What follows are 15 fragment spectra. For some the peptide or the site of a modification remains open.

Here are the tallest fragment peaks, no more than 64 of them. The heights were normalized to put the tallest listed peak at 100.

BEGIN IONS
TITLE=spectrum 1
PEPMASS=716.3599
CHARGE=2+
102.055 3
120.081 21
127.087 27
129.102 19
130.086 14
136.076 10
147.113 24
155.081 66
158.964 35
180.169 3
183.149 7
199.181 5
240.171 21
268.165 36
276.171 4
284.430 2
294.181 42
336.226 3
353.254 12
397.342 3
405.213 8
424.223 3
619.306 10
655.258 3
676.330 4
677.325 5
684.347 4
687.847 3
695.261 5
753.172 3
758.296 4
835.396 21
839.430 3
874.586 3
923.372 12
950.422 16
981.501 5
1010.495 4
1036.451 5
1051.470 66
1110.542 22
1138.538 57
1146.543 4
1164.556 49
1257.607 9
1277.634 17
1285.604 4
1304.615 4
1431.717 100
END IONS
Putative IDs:
- GPIITDGGLYEFK plus a sodium ion in place of a proton (+21.982 Da), site not determined - 90%
Organism: Candidatus Nitrosocaldus
Neutral mass: 1430.705 Da
Fragment assignments: 102.06: imm E; 120.08: imm F; 127.09: a2; 129.10: y1-H2O; 130.09: y1-NH3; 136.08: imm Y; 147.11: y1; 155.08: b2; 240.17: a3; 268.17: b3; 276.17: y2-H2O; 294.18: y2; 405.21: y3-H2O; 619.31: b6; 676.33: b7; 687.85: y12^2+; 950.42: y8; 1051.47: y9; 1110.54: a11; 1138.54: b11; 1146.54: y10-H2O; 1164.56: y10; 1257.61: a12; 1277.63: y11; 1285.60: b12; 1431.72: precursor

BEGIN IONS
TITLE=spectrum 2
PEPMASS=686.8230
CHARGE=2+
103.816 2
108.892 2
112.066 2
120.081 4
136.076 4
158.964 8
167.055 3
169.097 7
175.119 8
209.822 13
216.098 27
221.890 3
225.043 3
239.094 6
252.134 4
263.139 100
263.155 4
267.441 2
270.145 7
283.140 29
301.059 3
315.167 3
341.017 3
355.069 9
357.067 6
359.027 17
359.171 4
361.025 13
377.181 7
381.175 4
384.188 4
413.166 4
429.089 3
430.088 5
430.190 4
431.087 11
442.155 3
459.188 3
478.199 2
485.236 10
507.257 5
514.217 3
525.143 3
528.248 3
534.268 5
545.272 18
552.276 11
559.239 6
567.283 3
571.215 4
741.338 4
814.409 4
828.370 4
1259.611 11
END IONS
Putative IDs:
- TNVDEPATPANPF - 99%
Matched intensity: 57%
Organism: Candidatus Nitrosocaldus
Neutral mass: 1371.631 Da
Fragment assignments: 120.08: imm F; 169.10: internal PA; 216.10: b2; 252.13: internal PAT-H2O; 263.14: y2; 270.15: internal PAT; 283.14: internal PAN; 315.17: b3; 359.17: y3-H2O; 377.18: y3; 384.19: internal TPAN; 413.17: b4-NH3; 430.19: b4; 528.25: y5-NH3; 545.27: y5; 552.28: internal PATPAN; 559.24: b5; 814.41: y8; 828.37: b8

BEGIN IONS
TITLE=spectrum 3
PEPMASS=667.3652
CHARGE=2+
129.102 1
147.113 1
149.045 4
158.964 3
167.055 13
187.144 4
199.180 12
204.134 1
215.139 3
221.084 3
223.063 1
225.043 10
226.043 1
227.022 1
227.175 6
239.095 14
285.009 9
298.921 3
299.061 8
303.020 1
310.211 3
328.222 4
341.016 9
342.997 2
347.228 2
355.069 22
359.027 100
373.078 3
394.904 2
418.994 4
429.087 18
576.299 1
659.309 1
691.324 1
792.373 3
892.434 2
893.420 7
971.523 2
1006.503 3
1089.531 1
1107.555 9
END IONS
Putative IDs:
- LITLTTDNN[Deamidated]TVK - 60%
- LITLTTDN[Deamidated]NTVK - 40%
These differ only in where the modification sits.
Organism: Candidatus Nitrosocaldus
Neutral mass: 1332.716 Da
Fragment assignments under the best match: 129.10: y1-H2O; 147.11: y1; 199.18: a2; 227.18: b2; 310.21: b3-H2O; 328.22: b3; 347.23: y3; 576.30: y5; 691.32: y6; 792.37: y7; 893.42: y8; 1006.50: y9; 1089.53: y10-H2O; 1107.56: y10

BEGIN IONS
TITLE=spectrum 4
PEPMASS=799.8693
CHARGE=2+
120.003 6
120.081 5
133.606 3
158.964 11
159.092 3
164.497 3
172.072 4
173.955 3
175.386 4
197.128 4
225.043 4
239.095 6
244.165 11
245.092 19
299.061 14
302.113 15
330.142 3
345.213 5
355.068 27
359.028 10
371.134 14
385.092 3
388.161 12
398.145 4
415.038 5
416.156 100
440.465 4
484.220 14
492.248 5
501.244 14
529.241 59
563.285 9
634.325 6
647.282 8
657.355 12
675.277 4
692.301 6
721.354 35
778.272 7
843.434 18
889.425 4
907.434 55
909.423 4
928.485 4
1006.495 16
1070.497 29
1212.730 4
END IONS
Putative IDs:
- FN[Ammonia-loss]GNLYWSAAM[Oxidation]TPK - 70%
Neutral mass: 1597.724 Da
Fragment assignments: 120.08: imm F; 159.09: imm W; 172.07: internal GN; 244.17: y2; 245.09: b2; 302.11: b3; 345.21: y3; 388.16: a4; 398.15: b4-H2O; 416.16: b4; 492.25: y4; 501.24: a5; 529.24: b5; 563.29: y5; 634.33: y6; 657.36: y7-CH4SO; 675.28: b6-NH3; 692.30: b6; 721.35: y7; 843.43: y8-CH4SO; 889.43: y8-H2O; 907.43: y8; 1006.50: y9-CH4SO; 1070.50: y9

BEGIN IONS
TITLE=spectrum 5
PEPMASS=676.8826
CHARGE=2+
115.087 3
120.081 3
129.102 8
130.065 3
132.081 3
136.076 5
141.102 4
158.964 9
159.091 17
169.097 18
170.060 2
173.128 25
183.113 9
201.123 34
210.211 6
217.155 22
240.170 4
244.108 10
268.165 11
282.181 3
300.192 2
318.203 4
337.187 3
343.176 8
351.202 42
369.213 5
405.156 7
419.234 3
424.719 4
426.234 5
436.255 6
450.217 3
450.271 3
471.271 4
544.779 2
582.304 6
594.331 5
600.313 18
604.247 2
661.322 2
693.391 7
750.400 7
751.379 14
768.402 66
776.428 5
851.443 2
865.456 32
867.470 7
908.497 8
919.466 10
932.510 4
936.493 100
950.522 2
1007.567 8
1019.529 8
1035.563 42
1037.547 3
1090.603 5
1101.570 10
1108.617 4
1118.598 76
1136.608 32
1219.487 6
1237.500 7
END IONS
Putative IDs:
- WGVKEPAPAVTVV - 99%
Matched intensity: 77%
Organism: Candidatus Nitrosocaldus
Neutral mass: 1351.751 Da
Fragment assignments: 141.10: internal PA-CO; 159.09: imm W; 169.10: internal PA; 173.13: internal VT-CO; 183.11: internal VT-H2O; 201.12: internal VT; 217.16: y2; 244.11: b2; 268.17: internal PAV; 300.19: y3-H2O; 318.20: y3; 337.19: internal PAPA; 343.18: b3; 369.21: internal PAVT; 424.72: b8-NH3^2+; 426.23: internal KEPA; 436.26: internal PAPAV; 471.27: b4; 582.30: b5-H2O; 600.31: b5; 750.40: b7-H2O; 751.38: b7-NH3; 768.40: b7; 865.46: b8; 908.50: a9; 919.47: b9-NH3; 936.49: b9; 1007.57: a10; 1035.56: b10; 1108.62: a11; 1118.60: b11-H2O; 1136.61: b11

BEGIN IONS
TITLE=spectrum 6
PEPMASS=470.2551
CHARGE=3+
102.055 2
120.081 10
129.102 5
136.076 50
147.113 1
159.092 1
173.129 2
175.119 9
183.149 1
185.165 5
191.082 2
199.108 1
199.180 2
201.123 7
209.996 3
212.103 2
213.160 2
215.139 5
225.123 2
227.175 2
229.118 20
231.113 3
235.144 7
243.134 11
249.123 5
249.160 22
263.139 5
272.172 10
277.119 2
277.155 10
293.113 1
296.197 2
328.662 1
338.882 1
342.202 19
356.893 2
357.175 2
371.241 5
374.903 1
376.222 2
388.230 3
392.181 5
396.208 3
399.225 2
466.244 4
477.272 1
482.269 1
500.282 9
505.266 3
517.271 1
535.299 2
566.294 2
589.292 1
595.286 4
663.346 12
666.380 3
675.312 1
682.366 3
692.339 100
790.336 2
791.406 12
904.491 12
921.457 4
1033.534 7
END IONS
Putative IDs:
- LYVELVPEM[Dioxidation]KR - 90%
Matched intensity: 74%
Organism: Candidatus Nitrosocaldus
Neutral mass: 1407.743 Da
Fragment assignments: 102.06: imm E; 136.08: imm Y; 175.12: y1; 185.17: internal LV-CO; 201.12: internal VE-CO; 213.16: internal LV; 215.14: internal EL-CO; 225.12: internal EL-H2O; 229.12: internal VE; 235.14: internal YV-CO; 243.13: internal EL; 249.16: a2; 263.14: internal YV; 277.16: b2; 342.20: internal VEL; 376.22: b3; 392.18: internal YVE; 396.21: y6^2+; 466.24: y3; 477.27: a4; 505.27: b4; 517.27: y8^2+; 595.29: y4; 675.31: y5-NH3; 692.34: y5; 791.41: y6; 904.49: y7; 1033.53: y8

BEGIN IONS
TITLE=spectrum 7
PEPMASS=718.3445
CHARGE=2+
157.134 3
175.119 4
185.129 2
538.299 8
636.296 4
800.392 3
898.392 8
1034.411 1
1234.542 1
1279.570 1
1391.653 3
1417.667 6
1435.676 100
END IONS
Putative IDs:
- AITVNDFDLYSR plus a sodium ion in place of a proton (+21.982 Da), site not determined - 40%
Neutral mass: 1434.674 Da
Fragment assignments: 157.13: a2; 175.12: y1; 185.13: b2; 538.30: y4; 636.30: b6; 800.39: y6; 898.39: b8; 1034.41: y8-NH3; 1234.54: y10-NH3; 1435.68: precursor

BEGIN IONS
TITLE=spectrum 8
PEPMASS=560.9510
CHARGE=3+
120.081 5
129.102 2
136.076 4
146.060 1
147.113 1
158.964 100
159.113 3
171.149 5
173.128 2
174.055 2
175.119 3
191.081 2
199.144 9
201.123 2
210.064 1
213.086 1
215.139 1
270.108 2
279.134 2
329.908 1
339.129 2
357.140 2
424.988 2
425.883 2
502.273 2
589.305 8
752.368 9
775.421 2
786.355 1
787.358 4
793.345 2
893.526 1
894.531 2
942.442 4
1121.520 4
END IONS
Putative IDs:
- VVAPDGSIW[Trp->Kynurenin]YSNNVR - 40%
Neutral mass: 1679.831 Da
Fragment assignments: 136.08: imm Y; 171.15: a2; 175.12: y1; 199.14: b2; 270.11: internal PDG; 357.14: internal PDGS; 502.27: y4; 589.31: y5; 752.37: y6; 942.44: y7

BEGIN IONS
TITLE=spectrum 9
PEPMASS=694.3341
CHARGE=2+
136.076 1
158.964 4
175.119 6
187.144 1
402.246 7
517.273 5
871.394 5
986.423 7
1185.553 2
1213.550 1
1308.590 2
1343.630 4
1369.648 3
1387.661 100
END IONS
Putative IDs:
- LTGYWLDDQVR plus a sodium ion in place of a proton (+21.982 Da), site not determined - 40%
Neutral mass: 1386.654 Da
Fragment assignments: 136.08: imm Y; 175.12: y1; 187.14: a2; 402.25: y3; 517.27: y4; 871.39: b7; 986.42: b8; 1185.55: a10; 1213.55: b10; 1387.66: precursor

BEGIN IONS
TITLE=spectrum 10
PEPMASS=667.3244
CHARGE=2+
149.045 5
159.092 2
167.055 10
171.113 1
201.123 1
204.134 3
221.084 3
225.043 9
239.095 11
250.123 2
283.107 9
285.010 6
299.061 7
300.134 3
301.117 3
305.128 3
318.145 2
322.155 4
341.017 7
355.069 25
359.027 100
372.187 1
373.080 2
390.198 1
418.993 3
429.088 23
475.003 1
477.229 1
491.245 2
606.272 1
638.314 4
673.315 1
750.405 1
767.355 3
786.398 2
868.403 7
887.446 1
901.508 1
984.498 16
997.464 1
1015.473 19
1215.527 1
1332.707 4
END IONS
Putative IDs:
- WYPTLDENPAK - 80%
Neutral mass: 1332.634 Da
Fragment assignments: 159.09: imm W; 201.12: y2-NH3; 322.16: a2; 673.32: y6; 786.40: y7; 887.45: y8; 984.50: y9

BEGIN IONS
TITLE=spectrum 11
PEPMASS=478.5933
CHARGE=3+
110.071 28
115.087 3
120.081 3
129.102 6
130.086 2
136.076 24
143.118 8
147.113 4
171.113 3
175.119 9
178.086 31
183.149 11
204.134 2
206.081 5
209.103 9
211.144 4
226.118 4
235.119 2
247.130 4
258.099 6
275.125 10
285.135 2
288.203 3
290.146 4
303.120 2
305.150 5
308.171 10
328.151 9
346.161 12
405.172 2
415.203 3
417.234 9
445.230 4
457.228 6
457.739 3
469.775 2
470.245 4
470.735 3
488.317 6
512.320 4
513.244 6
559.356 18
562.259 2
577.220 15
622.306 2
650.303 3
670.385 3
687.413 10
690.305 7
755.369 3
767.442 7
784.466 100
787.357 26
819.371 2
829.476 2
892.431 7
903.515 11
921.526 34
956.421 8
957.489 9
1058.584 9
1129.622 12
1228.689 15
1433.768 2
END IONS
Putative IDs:
- [Acetyl]-YVAHHPQASIIR - 90%
Matched intensity: 70%
Organism: Candidatus Nitrosocaldus
Neutral mass: 1432.758 Da
Fragment assignments: 110.07: imm H; 136.08: imm Y; 143.12: internal VA-CO; 171.11: internal VA; 175.12: y1; 178.09: a1; 206.08: b1; 209.10: internal AH; 226.12: internal PQ; 235.12: internal HP; 247.13: internal HH-CO; 275.13: internal HH; 288.20: y2; 305.15: b2; 308.17: internal VAH; 346.16: internal AHH; 445.23: internal VAHH; 488.32: y4; 513.24: b4; 559.36: y5; 622.31: a5; 650.30: b5; 670.39: y6-NH3; 687.41: y6; 767.44: y7-NH3; 784.47: y7; 903.52: y8-H2O; 921.53: y8; 1058.58: y9; 1129.62: y10; 1228.69: y11; 1433.77: precursor

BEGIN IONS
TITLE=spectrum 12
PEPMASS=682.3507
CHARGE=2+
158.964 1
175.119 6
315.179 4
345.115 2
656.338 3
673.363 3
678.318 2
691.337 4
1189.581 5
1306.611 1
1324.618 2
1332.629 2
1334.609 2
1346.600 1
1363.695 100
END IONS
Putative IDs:
- LAGLAQDQVGVDR, carrying a sodium ion in place of a proton (+21.982 Da) at an undetermined site - 40%
Neutral mass: 1362.687 Da
Fragment assignments: 175.12: y1; 656.34: y6-NH3; 673.36: y6; 691.34: b7; 1189.58: b12; 1363.70: precursor

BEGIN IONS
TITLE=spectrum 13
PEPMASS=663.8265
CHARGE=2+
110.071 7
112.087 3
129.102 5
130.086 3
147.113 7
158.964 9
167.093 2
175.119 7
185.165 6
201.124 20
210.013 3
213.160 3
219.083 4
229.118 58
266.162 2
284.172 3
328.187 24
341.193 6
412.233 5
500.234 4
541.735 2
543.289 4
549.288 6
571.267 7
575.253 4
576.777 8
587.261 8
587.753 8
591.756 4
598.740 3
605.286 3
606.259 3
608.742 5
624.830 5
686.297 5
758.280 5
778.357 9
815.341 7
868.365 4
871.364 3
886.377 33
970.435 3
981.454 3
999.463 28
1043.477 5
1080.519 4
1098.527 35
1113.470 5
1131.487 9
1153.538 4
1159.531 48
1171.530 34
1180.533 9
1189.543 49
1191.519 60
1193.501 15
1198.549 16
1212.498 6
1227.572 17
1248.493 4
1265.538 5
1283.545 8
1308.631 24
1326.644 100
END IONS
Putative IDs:
- VEVIAEDHAGHK plus a sodium ion in place of a proton (+21.982 Da), site not determined - 90%
Organism: Candidatus Nitrosocaldus
Neutral mass: 1325.638 Da
Fragment assignments: 110.07: imm H; 129.10: y1-H2O; 130.09: y1-NH3; 147.11: y1; 201.12: a2; 229.12: b2; 266.16: y2-H2O; 284.17: y2; 328.19: b3; 341.19: y3; 412.23: y4; 500.23: y9^2+; 549.29: y5; 605.29: y11-H2O^2+; 686.30: y6; 778.36: b7; 815.34: y7; 868.37: y8-H2O; 886.38: y8; 981.45: y9-H2O; 999.46: y9; 1043.48: b10; 1080.52: y10-H2O; 1098.53: y10; 1180.53: b11; 1227.57: y11; 1326.64: precursor

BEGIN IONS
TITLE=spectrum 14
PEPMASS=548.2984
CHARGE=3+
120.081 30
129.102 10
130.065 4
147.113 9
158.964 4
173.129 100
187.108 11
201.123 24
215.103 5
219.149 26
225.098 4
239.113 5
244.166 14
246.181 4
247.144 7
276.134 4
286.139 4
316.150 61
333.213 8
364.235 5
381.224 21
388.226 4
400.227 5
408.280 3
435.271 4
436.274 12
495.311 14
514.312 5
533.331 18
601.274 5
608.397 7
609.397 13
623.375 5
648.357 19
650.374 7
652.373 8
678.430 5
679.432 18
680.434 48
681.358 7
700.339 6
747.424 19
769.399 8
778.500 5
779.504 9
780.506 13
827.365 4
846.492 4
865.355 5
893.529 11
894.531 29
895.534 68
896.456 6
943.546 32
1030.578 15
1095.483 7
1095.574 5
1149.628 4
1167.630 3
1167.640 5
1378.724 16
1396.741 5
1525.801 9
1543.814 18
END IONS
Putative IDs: no confident match
Neutral mass: 1641.873 Da

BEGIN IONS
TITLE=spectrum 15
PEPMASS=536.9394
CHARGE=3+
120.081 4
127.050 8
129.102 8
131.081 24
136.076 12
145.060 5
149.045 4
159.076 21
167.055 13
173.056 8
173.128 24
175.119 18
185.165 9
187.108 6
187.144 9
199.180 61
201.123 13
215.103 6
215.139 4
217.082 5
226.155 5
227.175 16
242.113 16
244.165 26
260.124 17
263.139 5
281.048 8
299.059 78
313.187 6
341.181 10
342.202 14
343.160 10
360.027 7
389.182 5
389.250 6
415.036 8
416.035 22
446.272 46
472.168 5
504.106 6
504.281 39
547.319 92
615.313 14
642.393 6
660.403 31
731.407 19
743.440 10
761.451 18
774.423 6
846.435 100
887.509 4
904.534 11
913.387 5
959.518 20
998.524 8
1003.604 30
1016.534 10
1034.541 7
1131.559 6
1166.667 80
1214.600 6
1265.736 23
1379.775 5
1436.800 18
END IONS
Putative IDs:
- SATVTDN[Deamidated]GTTLTGTIR - 95%
Matched intensity: 29%
Organism: Candidatus Nitrosocaldus
Neutral mass: 1607.796 Da
Fragment assignments: 131.08: a2; 159.08: b2; 175.12: y1; 242.11: b3-H2O; 260.12: b3; 341.18: b4-H2O; 389.25: y3; 446.27: y4; 547.32: y5; 642.39: y6-H2O; 660.40: y6; 743.44: y7-H2O; 761.45: y7; 1016.53: y10-H2O; 1034.54: y10; 1131.56: y11-H2O

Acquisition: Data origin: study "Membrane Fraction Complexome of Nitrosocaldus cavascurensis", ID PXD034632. The sample under study is from Candidatus Nitrosocaldus cavascurensis. Proteins were proteolysed with trypsin. Data acquired on Q Exactive HF. Where isotope peaks gave a fragment's charge, it was converted to its singly charged m/z.